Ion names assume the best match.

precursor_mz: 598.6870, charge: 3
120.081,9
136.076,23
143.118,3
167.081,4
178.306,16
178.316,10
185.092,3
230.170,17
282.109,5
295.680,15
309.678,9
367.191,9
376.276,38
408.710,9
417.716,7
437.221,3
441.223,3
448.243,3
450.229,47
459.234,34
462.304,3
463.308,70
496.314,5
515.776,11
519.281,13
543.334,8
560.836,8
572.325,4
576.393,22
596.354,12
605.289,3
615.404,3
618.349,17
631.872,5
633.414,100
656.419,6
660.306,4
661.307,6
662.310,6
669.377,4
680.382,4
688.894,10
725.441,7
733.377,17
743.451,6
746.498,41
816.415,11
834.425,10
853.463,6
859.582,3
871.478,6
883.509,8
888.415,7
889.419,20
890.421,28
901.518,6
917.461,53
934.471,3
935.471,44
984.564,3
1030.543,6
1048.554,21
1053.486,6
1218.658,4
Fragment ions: y(1) at 376.276 | y(2) at 463.308 | y(3) at 576.393 | y(4) at 633.414 | y(5) at 746.498 | y(6) at 859.582 | b(2) at 448.243 | b(3) at 519.281 | b(4) at 618.349 | b(5) at 733.377 | b(6) at 834.425 | b(7) at 935.471 | b(8) at 1048.554 | b(10) at 1218.658 | y(4)-H2O at 615.404 | b(5)-CH4SO at 669.377 | b(6)-H2O at 816.415 | b(7)-CH4SO at 871.478 | b(7)-H2O at 917.461 | b(8)-CH4SO at 984.564 | b(8)-H2O at 1030.543 | cleaved tag at 230.170
Ranking:
- [+229.1629]-AM[+15.9949]AVDTTILGLSK[+229.1629] (prob. 99%)
Matched intensity: 56%; Backbone bonds with an ion: 11 of 12; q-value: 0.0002; Neutral mass: 1793.039 Da; Order taken from the database: A1-M2

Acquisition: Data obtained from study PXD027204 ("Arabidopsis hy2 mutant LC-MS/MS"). Sample origin: Arabidopsis thaliana. The sample: strain: Col-4; material: seedlings; genotype: wild type; medium: half-strength Murashige and Skoog, 1% sucrose, agar; fraction: 5. The digestion used trypsin. Fragmentation: HCD; instrument: Orbitrap Fusion Lumos.